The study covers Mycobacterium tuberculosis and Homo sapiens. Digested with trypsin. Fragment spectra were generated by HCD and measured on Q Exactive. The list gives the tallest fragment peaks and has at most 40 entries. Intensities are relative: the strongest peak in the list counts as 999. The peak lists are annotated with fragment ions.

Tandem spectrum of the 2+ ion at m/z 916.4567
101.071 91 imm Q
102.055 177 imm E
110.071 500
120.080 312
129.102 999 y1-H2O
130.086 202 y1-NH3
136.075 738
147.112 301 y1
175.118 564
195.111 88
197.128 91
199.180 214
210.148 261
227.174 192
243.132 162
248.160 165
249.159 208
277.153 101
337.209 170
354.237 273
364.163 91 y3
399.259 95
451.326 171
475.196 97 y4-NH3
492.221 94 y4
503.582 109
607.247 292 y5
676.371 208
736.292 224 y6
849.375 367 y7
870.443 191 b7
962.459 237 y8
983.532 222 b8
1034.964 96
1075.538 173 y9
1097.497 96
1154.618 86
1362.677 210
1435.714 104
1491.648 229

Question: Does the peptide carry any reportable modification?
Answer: Nope.

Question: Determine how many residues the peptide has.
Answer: 15 amino acid residues.

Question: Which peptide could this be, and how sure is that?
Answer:
  KLEEEQIILEDQNCK 0.99

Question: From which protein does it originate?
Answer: Myosin-9 (MYH9, P35579, Homo sapiens), residues 975 to 989.